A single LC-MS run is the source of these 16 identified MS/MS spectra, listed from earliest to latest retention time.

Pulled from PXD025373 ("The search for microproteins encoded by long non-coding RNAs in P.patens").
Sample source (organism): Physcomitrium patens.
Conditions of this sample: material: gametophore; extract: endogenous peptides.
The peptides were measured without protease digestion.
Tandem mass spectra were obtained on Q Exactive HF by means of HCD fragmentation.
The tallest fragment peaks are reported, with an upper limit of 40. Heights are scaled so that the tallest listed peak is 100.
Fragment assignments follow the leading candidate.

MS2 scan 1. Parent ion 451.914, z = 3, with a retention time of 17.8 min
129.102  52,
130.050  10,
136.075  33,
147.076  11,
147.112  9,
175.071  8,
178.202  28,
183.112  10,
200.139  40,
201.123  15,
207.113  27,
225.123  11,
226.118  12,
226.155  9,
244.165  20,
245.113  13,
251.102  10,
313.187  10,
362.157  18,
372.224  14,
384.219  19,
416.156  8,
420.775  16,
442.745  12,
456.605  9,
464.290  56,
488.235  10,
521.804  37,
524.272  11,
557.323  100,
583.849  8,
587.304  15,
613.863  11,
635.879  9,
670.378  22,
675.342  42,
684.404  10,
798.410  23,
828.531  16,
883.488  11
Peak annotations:
129.10	y1-H2O
147.11	y1
226.16	y2-H2O
244.17	y2
384.22	y7++
488.24	b4
587.30	b5
670.38	y6
Proposed peptide: TKEEVPPTVEPK
Assignment confidence: 0.90

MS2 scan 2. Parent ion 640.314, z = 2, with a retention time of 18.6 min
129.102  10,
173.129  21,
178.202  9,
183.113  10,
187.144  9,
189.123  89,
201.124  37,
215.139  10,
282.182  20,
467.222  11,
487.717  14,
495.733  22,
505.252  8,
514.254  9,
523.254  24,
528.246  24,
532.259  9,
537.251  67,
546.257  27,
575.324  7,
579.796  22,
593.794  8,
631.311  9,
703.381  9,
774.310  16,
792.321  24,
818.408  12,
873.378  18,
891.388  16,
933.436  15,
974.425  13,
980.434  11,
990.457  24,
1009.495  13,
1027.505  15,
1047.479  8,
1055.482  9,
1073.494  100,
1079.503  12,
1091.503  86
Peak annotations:
173.13	a2
183.11	b2-H2O
187.14	int. TL-CO
189.12	y2
201.12	b2
215.14	int. TL
282.18	b3-H2O
467.22	b9++
495.73	b10++
537.25	b11-H2O++
546.26	b11++
575.32	b5
593.79	b12-H2O++
631.31	parent-H2O++
703.38	b7
818.41	b8
933.44	b9
980.43	y10
990.46	b10
1027.51	b11-CH4SO
1073.49	b11-H2O
1079.50	y11
1091.50	b11
Proposed peptide: VTVKM[Oxidation]GADDGTLG
Assignment confidence: 0.99

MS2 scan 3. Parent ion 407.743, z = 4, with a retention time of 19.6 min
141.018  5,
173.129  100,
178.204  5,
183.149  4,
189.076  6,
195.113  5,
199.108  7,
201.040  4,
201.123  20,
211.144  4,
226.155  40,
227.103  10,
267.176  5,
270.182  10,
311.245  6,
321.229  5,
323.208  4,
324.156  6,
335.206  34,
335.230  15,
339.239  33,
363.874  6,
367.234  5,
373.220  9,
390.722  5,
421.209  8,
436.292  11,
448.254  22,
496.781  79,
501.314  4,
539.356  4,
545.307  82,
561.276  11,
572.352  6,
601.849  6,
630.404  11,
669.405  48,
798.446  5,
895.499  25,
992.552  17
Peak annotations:
173.13	a2
183.15	int. IP-CO
195.11	int. PP
199.11	int. PE-CO
201.12	b2
211.14	int. IP
226.16	int. PK
227.10	int. PE
270.18	b5++
324.16	int. PPE
335.21	y6++
339.24	int. PKI
363.87	y10+++
367.23	b7++
373.22	y3
390.72	y7-H2O++
421.21	int. PPPE
436.29	int. PKIP
448.25	y8++
496.78	y9++
501.31	y4
539.36	b5
545.31	y10++
572.35	y5
601.85	y11++
669.41	y6
798.45	y7
895.50	y8
992.55	y9
Proposed peptide: TVPKIPPPEPAKPRT
Assignment confidence: 0.99

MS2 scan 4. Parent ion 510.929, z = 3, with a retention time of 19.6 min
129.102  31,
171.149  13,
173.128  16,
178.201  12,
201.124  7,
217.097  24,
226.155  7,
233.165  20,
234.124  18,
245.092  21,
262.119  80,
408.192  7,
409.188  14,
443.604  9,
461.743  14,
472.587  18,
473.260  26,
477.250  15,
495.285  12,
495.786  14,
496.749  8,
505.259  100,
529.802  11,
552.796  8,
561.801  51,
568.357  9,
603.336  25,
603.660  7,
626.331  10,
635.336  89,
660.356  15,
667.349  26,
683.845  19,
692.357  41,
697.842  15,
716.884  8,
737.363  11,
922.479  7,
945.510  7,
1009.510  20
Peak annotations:
129.10	y1-H2O
173.13	int. IS-CO
201.12	int. IS
234.12	a2
245.09	b2-NH3
262.12	b2
408.19	y3
409.19	b3
461.74	y8++
473.26	y9-CH4SO++
496.75	y9-NH3++
505.26	y9++
529.80	y10-CH4SO++
552.80	y10-H2O++
561.80	y10++
603.34	y11-CH4SO++
626.33	y11-H2O++
635.34	y11++
660.36	y12-CH4SO++
692.36	y12++
737.36	y6
922.48	y8
945.51	y9-CH4SO
1009.51	y9
Proposed peptide: FNFISGKNSKNM[Oxidation]K
Assignment confidence: 0.99

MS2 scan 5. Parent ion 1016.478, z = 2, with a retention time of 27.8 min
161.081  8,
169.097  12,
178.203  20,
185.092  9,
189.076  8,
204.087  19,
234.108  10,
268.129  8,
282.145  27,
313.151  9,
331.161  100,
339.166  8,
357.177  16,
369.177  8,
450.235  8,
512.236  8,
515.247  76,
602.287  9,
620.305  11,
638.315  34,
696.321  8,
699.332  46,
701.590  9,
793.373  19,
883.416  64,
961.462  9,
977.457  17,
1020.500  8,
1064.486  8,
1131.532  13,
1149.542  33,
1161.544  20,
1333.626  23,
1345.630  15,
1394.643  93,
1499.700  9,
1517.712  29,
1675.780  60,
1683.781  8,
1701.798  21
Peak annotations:
169.10	int. PA
185.09	int. SP
234.11	y2
268.13	b3-H2O
282.15	int. PPS
313.15	y3-H2O
331.16	y3
339.17	b4-H2O
357.18	b4
369.18	int. PSPS
450.24	int. PAPPS
512.24	int. PPTSE
515.25	y5
620.31	b7-H2O
638.32	b7
699.33	y7
883.42	y9
1020.50	b11
1131.53	b12-H2O
1149.54	b12
1333.63	b14
1394.64	y14
1499.70	b16-H2O
1517.71	b16
1675.78	y17
1683.78	b18-H2O
1701.80	b18
Proposed peptide: TSPAPPSPPTSEPSPSPSPSQ
Assignment confidence: 0.90

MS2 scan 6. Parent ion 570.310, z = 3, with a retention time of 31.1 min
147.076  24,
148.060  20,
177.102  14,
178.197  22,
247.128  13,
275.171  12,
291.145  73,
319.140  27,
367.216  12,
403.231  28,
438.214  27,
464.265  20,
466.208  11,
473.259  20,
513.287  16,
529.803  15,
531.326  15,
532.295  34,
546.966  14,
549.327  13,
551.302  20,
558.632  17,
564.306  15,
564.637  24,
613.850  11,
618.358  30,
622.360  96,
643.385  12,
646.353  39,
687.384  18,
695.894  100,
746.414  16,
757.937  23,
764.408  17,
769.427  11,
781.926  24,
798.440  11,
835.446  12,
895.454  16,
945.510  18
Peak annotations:
147.08	y2
275.17	y3
291.15	a4
319.14	b4
403.23	y5
438.21	a5
466.21	b5
473.26	y10++
513.29	y15+++
529.80	y11++
531.33	y6
532.30	y16+++
551.30	y17+++
564.31	parent-H2O+++
564.64	parent-NH3+++
613.85	y13-NH3++
618.36	y7
622.36	y13++
687.38	y14-NH3++
695.89	y14++
746.41	y8
764.41	b8
769.43	y15++
781.93	b16++
835.45	b9
945.51	y10
Proposed peptide: GGGFFGKIAQQSKGAKGA
Assignment confidence: 0.99

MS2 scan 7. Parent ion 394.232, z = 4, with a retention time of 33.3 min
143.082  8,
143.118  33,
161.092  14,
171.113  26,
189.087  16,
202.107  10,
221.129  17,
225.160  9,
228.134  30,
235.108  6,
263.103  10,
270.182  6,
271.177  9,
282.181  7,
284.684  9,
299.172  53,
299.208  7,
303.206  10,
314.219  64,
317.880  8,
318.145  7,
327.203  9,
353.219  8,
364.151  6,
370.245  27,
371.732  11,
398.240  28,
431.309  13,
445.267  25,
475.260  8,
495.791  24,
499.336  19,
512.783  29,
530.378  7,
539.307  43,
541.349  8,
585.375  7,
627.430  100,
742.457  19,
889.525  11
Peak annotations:
143.12	a2
161.09	int. ST-CO
171.11	b2
189.09	int. ST
228.13	int. VAG
235.11	int. FD-CO
263.10	int. FD
270.18	b3
299.17	int. AVAG
314.22	y5++
327.20	int. VAGV
364.15	int. TFD
370.25	a5
371.73	y6++
398.24	b5
431.31	y3
445.27	y7++
495.79	y8++
530.38	y4
539.31	y9++
627.43	y5
742.46	y6
889.53	y7
Proposed peptide: VAVAGVSTFDPVKRK
Assignment confidence: 0.99

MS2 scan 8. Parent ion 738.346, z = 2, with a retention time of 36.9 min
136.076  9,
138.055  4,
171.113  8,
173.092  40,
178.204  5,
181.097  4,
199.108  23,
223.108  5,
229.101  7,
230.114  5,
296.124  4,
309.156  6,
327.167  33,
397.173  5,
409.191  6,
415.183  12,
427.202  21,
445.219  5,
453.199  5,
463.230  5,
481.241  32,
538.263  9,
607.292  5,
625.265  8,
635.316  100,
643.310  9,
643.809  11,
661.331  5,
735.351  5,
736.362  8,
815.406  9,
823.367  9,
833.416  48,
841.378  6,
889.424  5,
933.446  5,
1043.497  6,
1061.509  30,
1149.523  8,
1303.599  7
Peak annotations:
171.11	int. TP-CO
173.09	y2
181.10	int. TP-H2O
199.11	int. TP
229.10	int. PM
230.11	y3
296.12	b3-H2O
309.16	y4-H2O
327.17	y4
397.17	b4-H2O
415.18	b4
427.20	int. PTPM
463.23	int. PGPGPG
481.24	y6
538.26	y7
625.27	b6-H2O
635.32	y8
736.36	y9
815.41	y10-H2O
823.37	b8-H2O
833.42	y10
841.38	b8
1043.50	y12-H2O
1061.51	y12
1149.52	b12
1303.60	b14
Proposed peptide: DTPTPMPTPGPGPGPG
Assignment confidence: 0.99

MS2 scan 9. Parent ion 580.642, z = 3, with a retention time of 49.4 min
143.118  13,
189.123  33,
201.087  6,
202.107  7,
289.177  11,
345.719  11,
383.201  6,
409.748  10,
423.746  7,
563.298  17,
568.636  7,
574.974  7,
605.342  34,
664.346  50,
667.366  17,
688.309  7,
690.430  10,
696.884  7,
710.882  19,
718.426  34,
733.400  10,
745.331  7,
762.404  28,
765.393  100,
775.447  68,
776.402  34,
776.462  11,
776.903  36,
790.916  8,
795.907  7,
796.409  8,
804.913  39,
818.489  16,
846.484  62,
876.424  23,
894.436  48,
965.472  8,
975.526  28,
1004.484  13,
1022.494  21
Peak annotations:
189.12	y2
201.09	int. AE
383.20	y7++
423.75	b8++
563.30	y5
605.34	b5
664.35	y6
667.37	b12++
690.43	a6
710.88	b13++
718.43	b6
765.39	y7
775.45	b7
776.40	b14++
776.90	b14++ M+1
795.91	b15-H2O++
796.41	b15-H2O++ M+1
804.91	b15++
818.49	a8
846.48	b8
876.42	y8-H2O
894.44	y8
965.47	y9
975.53	b9
1004.48	y10-H2O
1022.49	y10
Proposed peptide: SVRVYLGAETTRSMGL
Assignment confidence: 0.99

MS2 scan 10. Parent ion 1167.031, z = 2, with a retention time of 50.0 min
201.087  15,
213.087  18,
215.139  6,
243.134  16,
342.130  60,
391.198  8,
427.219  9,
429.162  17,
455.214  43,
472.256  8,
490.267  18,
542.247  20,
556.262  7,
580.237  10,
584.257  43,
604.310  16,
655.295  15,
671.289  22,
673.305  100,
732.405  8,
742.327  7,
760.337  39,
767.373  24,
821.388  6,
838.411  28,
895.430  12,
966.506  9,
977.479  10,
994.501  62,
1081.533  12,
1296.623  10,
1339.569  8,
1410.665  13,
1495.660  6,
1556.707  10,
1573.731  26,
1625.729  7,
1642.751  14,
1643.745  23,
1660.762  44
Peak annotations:
201.09	y2-H2O
213.09	int. PD
215.14	int. EL-CO
243.13	int. EL
342.13	int. PDE
391.20	b3
429.16	int. SPDE
455.21	int. PDEL
472.26	b4-H2O
490.27	b4
584.26	int. PDELE
604.31	b5
655.30	y6-H2O
673.31	y6
742.33	y7-H2O
760.34	y7
767.37	b6
821.39	b7-NH3
838.41	b7
895.43	b8
966.51	a9
977.48	b9-NH3
994.50	b9
1081.53	b10
1296.62	b12
1339.57	y12
1410.67	b13
1495.66	y14
1556.71	b14-NH3
1573.73	b14
1642.75	b15-H2O
1643.75	b15-NH3
1660.76	b15
Proposed peptide: FDKVNYAGVSTNNYSPDELEA
Assignment confidence: 0.99

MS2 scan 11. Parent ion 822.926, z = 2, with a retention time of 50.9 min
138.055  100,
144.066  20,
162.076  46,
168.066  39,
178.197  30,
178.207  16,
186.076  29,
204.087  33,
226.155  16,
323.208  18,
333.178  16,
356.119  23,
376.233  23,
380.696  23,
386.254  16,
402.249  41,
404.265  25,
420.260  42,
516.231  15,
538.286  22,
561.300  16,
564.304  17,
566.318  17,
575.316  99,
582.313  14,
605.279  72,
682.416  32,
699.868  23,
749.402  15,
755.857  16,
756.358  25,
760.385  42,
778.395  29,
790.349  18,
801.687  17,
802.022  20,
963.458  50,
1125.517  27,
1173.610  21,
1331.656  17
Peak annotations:
682.42	y6
699.87	b13++
749.40	b14++
1173.61	y11
Proposed peptide: [Acetyl]-ATEKSGAEFPPKIVE
Assignment confidence: 0.90

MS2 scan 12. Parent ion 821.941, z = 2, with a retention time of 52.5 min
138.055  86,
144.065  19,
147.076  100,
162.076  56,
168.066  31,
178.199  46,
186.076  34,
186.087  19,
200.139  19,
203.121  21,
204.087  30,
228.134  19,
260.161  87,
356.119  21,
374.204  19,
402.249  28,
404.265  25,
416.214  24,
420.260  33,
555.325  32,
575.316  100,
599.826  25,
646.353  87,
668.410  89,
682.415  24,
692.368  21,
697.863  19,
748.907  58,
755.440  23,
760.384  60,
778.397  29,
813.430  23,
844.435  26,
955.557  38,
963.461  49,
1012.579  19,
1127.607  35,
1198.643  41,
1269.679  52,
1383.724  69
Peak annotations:
147.08	y1
186.09	int. AN
200.14	int. NL-CO
228.13	int. NL
260.16	y2
374.20	y3
555.33	b6
599.83	b13++
668.41	b7
692.37	b15++
748.91	b16++
755.44	b8
813.43	parent-NH3++
955.56	b10
1012.58	b11
1127.61	b12
1198.64	b13
1269.68	b14
1383.72	b15
Proposed peptide: KVGGNVISSLGDAANLQ
Assignment confidence: 0.99

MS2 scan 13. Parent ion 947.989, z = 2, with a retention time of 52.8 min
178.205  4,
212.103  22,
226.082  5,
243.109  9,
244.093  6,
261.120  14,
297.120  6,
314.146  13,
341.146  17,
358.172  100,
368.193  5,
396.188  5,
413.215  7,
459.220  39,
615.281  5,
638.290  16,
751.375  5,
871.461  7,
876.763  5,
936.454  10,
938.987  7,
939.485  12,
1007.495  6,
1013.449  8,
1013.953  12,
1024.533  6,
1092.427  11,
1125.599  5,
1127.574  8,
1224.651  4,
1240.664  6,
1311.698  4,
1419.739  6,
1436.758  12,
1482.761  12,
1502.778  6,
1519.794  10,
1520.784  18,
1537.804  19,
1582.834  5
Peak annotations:
212.10	int. PN
226.08	b2-NH3
243.11	b2
244.09	y2-NH3
261.12	y2
297.12	b3-NH3
314.15	b3
341.15	y3-NH3
358.17	y3
396.19	b4-NH3
413.22	b4
459.22	y4
638.29	b7-NH3
751.38	b8-NH3
871.46	y8
936.45	b10-NH3
938.99	parent-H2O++
939.49	parent-NH3++
1007.50	b11-NH3
1127.57	y11
1240.66	y12
1311.70	y13
1419.74	b15-NH3
1436.76	b15
1482.76	y15
1519.79	b16-H2O
1520.78	b16-NH3
1537.80	b16
Proposed peptide: QNAVGNALNAAKNAVTPNQ
Assignment confidence: 0.99

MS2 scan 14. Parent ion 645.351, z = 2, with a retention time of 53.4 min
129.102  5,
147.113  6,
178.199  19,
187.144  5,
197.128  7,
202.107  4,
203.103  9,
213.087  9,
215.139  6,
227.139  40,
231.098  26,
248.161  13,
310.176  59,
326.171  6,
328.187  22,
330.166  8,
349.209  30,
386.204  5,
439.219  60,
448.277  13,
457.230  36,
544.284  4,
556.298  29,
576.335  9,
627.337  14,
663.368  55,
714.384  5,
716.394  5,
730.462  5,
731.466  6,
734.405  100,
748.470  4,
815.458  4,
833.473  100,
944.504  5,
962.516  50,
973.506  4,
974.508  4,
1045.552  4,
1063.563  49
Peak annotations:
129.10	y1-H2O
147.11	y1
187.14	int. IT-CO
197.13	int. IT-H2O
203.10	int. TT
213.09	int. TE-H2O
215.14	int. IT
227.14	b2
231.10	int. TE
248.16	y2
310.18	b3-H2O
328.19	b3
330.17	int. TEV
349.21	y3
386.20	int. VASQ
439.22	b4-H2O
448.28	y4
457.23	b4
556.30	b5
576.34	y5
627.34	b6
663.37	y6
716.39	y7-H2O
734.41	y7
815.46	y8-H2O
833.47	y8
944.50	y9-H2O
962.52	y9
1045.55	y10-H2O
1063.56	y10
Proposed peptide: [Acetyl]-AITEVASQVTTK
Assignment confidence: 0.99

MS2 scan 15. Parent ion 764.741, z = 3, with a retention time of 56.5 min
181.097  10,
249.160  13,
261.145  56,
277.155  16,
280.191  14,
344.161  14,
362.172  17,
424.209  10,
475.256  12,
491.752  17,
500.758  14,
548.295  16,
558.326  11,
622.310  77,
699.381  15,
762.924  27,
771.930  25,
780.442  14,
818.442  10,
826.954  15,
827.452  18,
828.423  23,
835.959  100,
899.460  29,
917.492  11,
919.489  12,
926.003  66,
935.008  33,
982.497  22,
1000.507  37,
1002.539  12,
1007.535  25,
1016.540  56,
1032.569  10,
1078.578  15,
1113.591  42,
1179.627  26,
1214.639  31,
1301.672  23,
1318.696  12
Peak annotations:
249.16	int. YL-CO
261.15	y2
277.16	int. YL
344.16	int. PTY-H2O
362.17	int. PTY
424.21	y3
475.26	int. PTYL
491.75	b10-H2O++
500.76	b10++
548.30	b11-H2O++
622.31	y5
699.38	b7
762.92	b15-H2O++
771.93	b15++
826.95	b16-H2O++
827.45	b16-NH3++
828.42	b8
835.96	b16++
899.46	b9
926.00	b18-H2O++
935.01	b18++
982.50	b10-H2O
1000.51	b10
1007.54	b19-H2O++
1016.54	b19++
1078.58	y9
1113.59	b11
1179.63	y10
1214.64	b12
1301.67	b13
Proposed peptide: GVTREGVEATLTSKLQPTYLE
Assignment confidence: 0.99

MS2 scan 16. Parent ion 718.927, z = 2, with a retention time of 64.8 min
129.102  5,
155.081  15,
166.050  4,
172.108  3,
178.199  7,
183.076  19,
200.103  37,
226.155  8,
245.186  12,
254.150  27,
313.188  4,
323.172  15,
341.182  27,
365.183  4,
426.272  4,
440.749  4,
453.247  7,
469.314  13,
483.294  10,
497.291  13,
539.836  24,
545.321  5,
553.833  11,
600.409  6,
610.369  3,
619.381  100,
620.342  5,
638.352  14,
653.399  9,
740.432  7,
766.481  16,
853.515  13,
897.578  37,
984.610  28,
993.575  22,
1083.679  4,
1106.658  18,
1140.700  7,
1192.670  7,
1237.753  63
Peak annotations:
155.08	int. PG
172.11	a2
183.08	b2-NH3
200.10	b2
245.19	y2
254.15	int. PGV
341.18	int. PGVS
426.27	int. PSLK
453.25	b5
469.31	int. LKNL
600.41	y5
610.37	y12-H2O++
619.38	y12++
653.40	int. PSLKNL
897.58	y8
984.61	y9
1083.68	y10
1140.70	y11
1192.67	b12
1237.75	y12
Proposed peptide: AQPGVSPSLKNLLL
Assignment confidence: 0.99